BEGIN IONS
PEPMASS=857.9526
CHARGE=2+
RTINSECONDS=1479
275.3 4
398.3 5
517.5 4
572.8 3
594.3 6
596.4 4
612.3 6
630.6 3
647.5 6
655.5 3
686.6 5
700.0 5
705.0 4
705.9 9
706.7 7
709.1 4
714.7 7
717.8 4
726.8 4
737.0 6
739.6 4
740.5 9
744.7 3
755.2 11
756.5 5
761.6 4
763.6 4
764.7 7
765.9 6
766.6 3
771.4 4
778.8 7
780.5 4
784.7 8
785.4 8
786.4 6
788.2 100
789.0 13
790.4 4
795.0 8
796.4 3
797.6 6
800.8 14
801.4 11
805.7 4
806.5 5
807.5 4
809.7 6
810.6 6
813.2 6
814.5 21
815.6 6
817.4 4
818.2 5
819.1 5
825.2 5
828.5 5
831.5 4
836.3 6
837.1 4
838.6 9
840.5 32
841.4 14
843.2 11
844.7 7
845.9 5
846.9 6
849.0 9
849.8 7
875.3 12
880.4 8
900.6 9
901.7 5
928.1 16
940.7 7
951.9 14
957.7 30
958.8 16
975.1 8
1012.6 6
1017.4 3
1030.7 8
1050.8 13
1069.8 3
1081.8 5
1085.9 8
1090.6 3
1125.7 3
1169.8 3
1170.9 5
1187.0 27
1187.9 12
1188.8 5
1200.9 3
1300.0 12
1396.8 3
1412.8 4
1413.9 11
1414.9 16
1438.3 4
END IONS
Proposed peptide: DATQITQGPQSAIEKK (99%)
Formula: C72H123N21O27 | Bond coverage: 8 of 15 | Protein: Neural cell adhesion molecule L1 (L1CAM, A0A8P0TCY1) | Taxon: Canis lupus | Residues whose order the peaks leave open: A2-Q4, P9-A12, I13-E14
Assigned peaks:
275.3 → y2 +KK
517.5 → y4 +IE
900.6 → y8
957.7 → y9 +G
1085.9 → y10 +Q
1187.0 → y11 +T
1300.0 → y12 +I
800.8 → y15++ +ATQ
630.6 → b6
940.7 → y9-NH3
1169.8 → y11-NH3
398.3 → b4-H2O
740.5 → b7-H2O
797.6 → b8-H2O
849.0 → precursor-H2O++
901.7 → y8 isotope
958.8 → y9 isotope
1187.9 → y11 isotope

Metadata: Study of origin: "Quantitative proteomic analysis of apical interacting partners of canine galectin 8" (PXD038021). organism=Canis lupus familiaris. Recorded for this sample: treatment: GST-galectin 8 pull-down; extract: apical biotinylation and two-step affinity purification. Digestion protease: trypsin. MS instrument: LTQ Orbitrap Elite | fragmentation: CID. Low-resolution MS/MS; allow 0.5 m/z on fragment masses.